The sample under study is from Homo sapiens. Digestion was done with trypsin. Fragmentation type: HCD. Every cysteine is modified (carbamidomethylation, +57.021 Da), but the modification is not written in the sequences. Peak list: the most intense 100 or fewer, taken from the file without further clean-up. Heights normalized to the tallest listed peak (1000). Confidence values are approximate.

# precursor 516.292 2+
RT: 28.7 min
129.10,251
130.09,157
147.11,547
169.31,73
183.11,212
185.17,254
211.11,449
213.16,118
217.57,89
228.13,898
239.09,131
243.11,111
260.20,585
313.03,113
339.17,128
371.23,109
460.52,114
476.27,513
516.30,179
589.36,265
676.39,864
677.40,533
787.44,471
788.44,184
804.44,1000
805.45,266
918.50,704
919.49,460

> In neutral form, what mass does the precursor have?
The expression (m/z − 1.00728) × 2 evaluates to 1030.569 Da.

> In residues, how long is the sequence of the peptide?
The peptide has 9 residues.

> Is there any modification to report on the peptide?
Yes. Modification list: deamidation on Q7.

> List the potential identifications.
INQSLSQ[+0.9840]LK
Match probability: 99%

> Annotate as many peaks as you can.
- 129.10: y1-H2O
- 130.09: y1-NH3
- 147.11: y1
- 211.11: b2-NH3
- 228.13: b2
- 243.11: int NQ
- 260.20: y2
- 339.17: b3-NH3
- 371.23: y3-H2O
- 476.27: y4
- 589.36: y5
- 676.39: y6
- 677.40: y6 iso1
- 804.44: y7
- 805.45: y7 iso1
- 918.50: y8
- 919.49: y8 iso1

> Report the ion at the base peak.
The annotation at m/z 804.44 is y7, which stands for the last 7 residues (QSLSQLK), charge 1+.